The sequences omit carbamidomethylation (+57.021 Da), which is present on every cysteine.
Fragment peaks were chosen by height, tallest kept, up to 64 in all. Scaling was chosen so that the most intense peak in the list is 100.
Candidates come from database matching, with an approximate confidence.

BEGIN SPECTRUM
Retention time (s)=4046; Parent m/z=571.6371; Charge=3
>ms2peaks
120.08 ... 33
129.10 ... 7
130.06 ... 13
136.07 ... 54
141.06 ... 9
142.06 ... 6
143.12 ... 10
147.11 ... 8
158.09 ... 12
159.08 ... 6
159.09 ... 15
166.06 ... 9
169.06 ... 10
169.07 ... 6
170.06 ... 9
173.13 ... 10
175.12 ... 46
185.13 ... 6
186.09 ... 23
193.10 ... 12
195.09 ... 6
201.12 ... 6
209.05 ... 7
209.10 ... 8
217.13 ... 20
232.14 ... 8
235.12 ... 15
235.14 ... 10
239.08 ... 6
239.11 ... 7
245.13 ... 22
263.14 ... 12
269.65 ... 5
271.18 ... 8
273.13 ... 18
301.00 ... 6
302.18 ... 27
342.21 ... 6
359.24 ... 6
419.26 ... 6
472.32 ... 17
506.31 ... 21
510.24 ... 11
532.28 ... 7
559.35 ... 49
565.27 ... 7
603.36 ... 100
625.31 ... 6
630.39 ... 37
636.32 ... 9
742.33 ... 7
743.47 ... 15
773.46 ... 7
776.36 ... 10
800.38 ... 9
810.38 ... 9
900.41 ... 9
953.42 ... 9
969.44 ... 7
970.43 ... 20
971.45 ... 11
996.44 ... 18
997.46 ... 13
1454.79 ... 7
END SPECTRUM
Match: ANAYGHGAVEIASALIR [0.90]
Modifications: none; Molecular formula: C75H121N23O23; Monoisotopic mass: 1711.9006 Da; Matched intensity: 33%; Backbone bonds with an ion: 7 of 16; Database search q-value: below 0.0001; Protein: Alanine racemase (alr, A0A0K2GBC5); Protein positions: 42-58; Species: Nitrospira moscoviensis; Precursor neutral mass: 1711.889 Da
Labelled peaks: [(136.07, "immonium Y"), (559.35, "y5"), (175.12, "y1"), (630.39, "y6"), (186.09, "b2"), (970.43, "b10"), (472.32, "y4"), (743.47, "y7"), (158.09, "a2"), (169.06, "b2-NH3"), (271.18, "y2-NH3"), (742.33, "b8"), (239.11, "b3-H2O")]
Likely also present: GYPHGLQGEGIPFLAR [z=3] - y4 506.31, y5 603.36, b6 625.31, b8 810.38, b10 996.44

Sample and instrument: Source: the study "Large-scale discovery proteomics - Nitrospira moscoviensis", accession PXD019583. The sample originates from Nitrospira moscoviensis. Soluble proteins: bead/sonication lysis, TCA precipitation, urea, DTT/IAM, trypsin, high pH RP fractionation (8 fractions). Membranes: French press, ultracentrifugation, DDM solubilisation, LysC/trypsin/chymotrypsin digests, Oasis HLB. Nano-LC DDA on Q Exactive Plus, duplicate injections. The protease here was trypsin.